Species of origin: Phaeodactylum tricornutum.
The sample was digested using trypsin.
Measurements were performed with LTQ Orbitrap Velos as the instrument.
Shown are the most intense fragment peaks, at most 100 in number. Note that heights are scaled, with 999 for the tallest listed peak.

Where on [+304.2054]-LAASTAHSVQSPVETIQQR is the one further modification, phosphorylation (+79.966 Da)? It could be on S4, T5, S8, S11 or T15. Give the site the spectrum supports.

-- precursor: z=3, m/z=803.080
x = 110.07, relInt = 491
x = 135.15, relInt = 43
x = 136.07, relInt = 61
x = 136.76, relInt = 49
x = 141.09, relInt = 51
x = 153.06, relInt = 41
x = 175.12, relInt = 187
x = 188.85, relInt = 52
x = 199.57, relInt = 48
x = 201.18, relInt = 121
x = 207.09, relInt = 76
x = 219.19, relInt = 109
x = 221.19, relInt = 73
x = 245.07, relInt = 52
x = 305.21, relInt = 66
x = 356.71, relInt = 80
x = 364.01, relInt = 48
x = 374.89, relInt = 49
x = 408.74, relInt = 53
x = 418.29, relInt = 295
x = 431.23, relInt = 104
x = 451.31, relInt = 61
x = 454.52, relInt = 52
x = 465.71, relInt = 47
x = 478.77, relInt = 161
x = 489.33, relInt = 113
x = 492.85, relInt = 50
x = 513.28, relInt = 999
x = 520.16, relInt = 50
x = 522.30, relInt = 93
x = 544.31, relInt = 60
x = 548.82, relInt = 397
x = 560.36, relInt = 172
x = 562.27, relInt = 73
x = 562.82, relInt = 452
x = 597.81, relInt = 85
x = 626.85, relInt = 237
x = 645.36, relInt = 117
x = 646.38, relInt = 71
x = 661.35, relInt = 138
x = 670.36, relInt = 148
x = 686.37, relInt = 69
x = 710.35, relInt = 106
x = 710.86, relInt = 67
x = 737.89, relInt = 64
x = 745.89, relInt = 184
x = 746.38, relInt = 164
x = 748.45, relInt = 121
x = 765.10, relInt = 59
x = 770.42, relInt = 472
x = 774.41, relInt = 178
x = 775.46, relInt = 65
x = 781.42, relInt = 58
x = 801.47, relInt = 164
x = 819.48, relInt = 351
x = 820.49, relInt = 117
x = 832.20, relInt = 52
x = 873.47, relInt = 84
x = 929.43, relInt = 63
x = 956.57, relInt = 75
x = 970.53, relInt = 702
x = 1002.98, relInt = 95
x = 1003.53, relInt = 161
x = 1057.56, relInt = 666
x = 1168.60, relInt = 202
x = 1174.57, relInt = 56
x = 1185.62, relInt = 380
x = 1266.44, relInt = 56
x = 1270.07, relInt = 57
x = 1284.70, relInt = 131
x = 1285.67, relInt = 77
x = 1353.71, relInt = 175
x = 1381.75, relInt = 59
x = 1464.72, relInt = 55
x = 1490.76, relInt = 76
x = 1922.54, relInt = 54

The peptide is [+304.2054]-LAASTAHS[+79.9663]VQSPVETIQQR; the site is S8. b7++ at 478.77, b5 at 748.45 and b6 at 819.48: consistent with S8, not with T5. The observation of y9 at 1057.56, y10 at 1185.62 and y11 at 1284.70 is consistent with S8 and inconsistent with S11. S8 fits b7++ at 478.77, b5 at 748.45 and b6 at 819.48; the alternative, S4, fails to.

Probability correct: 99%
Labelled peaks:
y1 175.12
y3 431.23
y4 544.31
y5 645.36
y6 774.41
y7 873.47
y8 970.53
y9 1057.56
y10 1185.62
y11 1284.70
b1 418.29
b2 489.33
b3 560.36
b5 748.45
b6 819.48
b7++ 478.77
b8++ 562.27
y10-NH3 1168.60
y12-H3PO4 1353.71
y13-H3PO4 1490.76
y13-H3PO4++ 745.89
y14-H3PO4++ 781.42
b6-H2O 801.47
b8-H3PO4++ 513.28
b9-H3PO4++ 562.82
b10-H3PO4++ 626.85
b11-H3PO4++ 670.36
b11-H2O++ 710.35
prec-H3PO4+++ 770.42
H immonium 110.07
tag ion 305.21